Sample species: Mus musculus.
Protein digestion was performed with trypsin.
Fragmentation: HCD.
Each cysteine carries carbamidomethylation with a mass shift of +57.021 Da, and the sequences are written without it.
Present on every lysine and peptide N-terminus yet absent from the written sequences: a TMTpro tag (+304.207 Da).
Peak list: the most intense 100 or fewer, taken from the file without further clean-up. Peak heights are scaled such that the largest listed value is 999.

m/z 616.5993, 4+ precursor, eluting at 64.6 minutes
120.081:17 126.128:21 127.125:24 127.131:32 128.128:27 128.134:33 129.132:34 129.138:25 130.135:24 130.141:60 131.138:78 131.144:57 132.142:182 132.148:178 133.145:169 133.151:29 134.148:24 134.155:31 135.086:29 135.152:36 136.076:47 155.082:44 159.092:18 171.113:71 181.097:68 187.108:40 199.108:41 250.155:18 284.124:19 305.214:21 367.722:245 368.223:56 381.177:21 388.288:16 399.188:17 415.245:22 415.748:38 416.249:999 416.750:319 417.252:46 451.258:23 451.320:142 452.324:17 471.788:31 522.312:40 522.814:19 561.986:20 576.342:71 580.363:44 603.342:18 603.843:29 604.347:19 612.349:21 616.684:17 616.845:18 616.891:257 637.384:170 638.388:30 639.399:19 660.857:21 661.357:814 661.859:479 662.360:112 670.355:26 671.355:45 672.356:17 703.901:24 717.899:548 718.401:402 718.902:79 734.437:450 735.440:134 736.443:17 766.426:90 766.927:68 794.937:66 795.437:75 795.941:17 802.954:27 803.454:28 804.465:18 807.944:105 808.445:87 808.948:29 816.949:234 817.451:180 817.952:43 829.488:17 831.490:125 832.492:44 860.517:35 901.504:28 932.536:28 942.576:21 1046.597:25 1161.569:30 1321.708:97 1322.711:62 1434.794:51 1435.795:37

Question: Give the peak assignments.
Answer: 416.25 [y(5)++], 661.36 [b(9)++], 717.90 [b(10)++], 661.86 [b(9)++ 13C], 734.44 [y(4)+], 718.40 [b(10)++ 13C], 416.75 [y(5)++ 13C], 367.72 [y(4)++], 816.95 [b(12)++], 132.14 [reporter], 817.45 [b(12)++ 13C], 132.15 [reporter], 637.38 [y(3)+], 133.15 [reporter], 451.32 [y(1)+], 735.44 [y(4)+ 13C], 831.49 [y(5)+], 662.36 [b(9)++ 13C2], 807.94 [b(12)-H2O++], 1321.71 [b(9)+], 766.43 [b(11)++], 808.45 [b(12)-H2O++ 13C], 718.90 [b(10)++ 13C2], 131.14 [reporter], 576.34 [b(2)+], 171.11 [int. PT-CO], 181.10 [int. PT-H2O], 766.93 [b(11)++ 13C], 1322.71 [b(9)+ 13C], 130.14 [reporter], 131.14 [reporter], 368.22 [y(4)++ 13C], 1434.79 [b(10)+], 136.08 [Imm-Y], 417.25 [y(5)++ 13C2], 832.49 [y(5)+ 13C], 580.36 [y(2)+], 155.08 [int. PG], 817.95 [b(12)++ 13C2], 199.11 [int. PT], 522.31 [b(7)++], 1435.80 [b(10)+ 13C], 135.15 [reporter], 129.13 [reporter], 128.13 [reporter], 127.13 [reporter], 471.79 [b(6)++], 134.16 [reporter], 638.39 [y(3)+ 13C], 603.84 [b(8)++], 808.95 [b(12)-H2O++ 13C2], 133.15 [reporter], 932.54 [y(6)+], 128.13 [reporter], 129.14 [reporter], 134.15 [reporter], 130.14 [reporter], 127.13 [reporter], 415.25 [b(5)++], 381.18 [int. PPGE], 942.58 [b(6)+], 126.13 [reporter], 305.21 [intact tag], 612.35 [parent-NH3++++], 284.12 [int. PGE], 522.81 [b(7)++ 13C], 604.35 [b(8)++ 13C], 452.32 [y(1)+ 13C], 736.44 [y(4)+ 13C2], 829.49 [b(5)+]

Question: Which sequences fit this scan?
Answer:
  RDPGVITYDLPTPPGEK, 99%

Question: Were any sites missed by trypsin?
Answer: 1, on the C-terminal side of R1.

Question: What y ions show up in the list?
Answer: y1, y2, y3, y4, y5 and y6.

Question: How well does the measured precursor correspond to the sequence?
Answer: By calculation the m/z is 616.5989, which means an error of +0.6 ppm.